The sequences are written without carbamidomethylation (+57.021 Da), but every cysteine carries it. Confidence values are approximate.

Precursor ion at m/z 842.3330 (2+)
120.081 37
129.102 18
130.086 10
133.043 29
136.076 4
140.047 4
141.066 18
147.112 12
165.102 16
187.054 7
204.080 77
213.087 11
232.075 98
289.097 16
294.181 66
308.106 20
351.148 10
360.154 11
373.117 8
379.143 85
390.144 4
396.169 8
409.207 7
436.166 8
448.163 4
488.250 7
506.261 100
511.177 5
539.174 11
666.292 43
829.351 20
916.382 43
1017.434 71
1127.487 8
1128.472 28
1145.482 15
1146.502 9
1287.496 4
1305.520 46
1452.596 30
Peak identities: 147.11 = y1 +K | 294.18 = y2 +F | 409.21 = y3 +D | 506.26 = y4 +P | 666.29 = y5 +C | 829.35 = y6 +Y | 916.38 = y7 +S | 1017.43 = y8 +T | 1145.48 = y9 +Q | 1305.52 = y10 +C | 1452.60 = y11 +F | 232.08 = b2 +CA | 379.14 = b3 +F | 539.17 = b4 +C | 129.10 = y1-H2O | 130.09 = y1-NH3 | 488.25 = y4-H2O | 1127.49 = y9-H2O | 1128.47 = y9-NH3 | 133.04 = a1 | 204.08 = a2 | 351.15 = a3 | 511.18 = a4 | 213.09 = int. PD | 289.10 = int. CQ | 308.11 = int. FC | 360.15 = int. PDF | 373.12 = int. CPD | 390.14 = int. CQT | 436.17 = int. FCQ | 120.08 = F immonium | 136.08 = Y immonium
Peptide: CAFCQTSYCPDFK [99%]
Precursor error: -0.8 ppm
Matched intensity: 93%
Cleavages seen: 11 of 12
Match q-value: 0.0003
Protein match: Coatomer subunit alpha (NEMVEDRAFT_v1g187173, A7S9A4)
Protein's organism: Nematostella vectensis
Observed mass: 1682.651 Da
Residues the ladder does not order: C1-A2

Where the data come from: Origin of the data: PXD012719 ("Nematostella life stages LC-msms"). Taxon: Nematostella vectensis. Protein cleavage by trypsin. Acquisition instrument: Q Exactive. Peaks come from MaxQuant's processed lists, in which most multiply charged fragments are given as 1+.